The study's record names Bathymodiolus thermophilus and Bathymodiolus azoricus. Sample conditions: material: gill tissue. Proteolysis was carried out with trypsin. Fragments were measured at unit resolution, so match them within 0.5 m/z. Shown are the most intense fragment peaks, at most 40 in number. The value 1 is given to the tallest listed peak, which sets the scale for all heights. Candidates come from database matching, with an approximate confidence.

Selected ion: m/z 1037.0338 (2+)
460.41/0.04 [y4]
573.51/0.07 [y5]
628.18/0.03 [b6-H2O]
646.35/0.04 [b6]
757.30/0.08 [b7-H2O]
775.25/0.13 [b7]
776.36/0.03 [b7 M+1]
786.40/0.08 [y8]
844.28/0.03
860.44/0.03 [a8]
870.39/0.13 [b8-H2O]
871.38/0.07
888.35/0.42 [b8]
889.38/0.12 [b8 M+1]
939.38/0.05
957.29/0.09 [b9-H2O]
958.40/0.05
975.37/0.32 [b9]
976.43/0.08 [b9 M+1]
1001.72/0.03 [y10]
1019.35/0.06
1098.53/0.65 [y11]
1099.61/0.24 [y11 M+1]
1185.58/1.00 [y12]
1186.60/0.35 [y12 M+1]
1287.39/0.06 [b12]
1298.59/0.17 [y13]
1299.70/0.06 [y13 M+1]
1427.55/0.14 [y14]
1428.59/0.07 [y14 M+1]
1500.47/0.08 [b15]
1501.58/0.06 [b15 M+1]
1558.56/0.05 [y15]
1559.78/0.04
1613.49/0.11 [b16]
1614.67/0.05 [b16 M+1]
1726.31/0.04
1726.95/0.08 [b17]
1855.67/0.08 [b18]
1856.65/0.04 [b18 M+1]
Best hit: SGEQLMEISPSQGGVILEAK
Probability: 99%
Modifications: none | Precursor error: +3.4 ppm | Matched intensity: 94% | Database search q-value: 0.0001 | Residues the ladder does not order: S1-L5, S11-Q12, G13-V15, A19-K20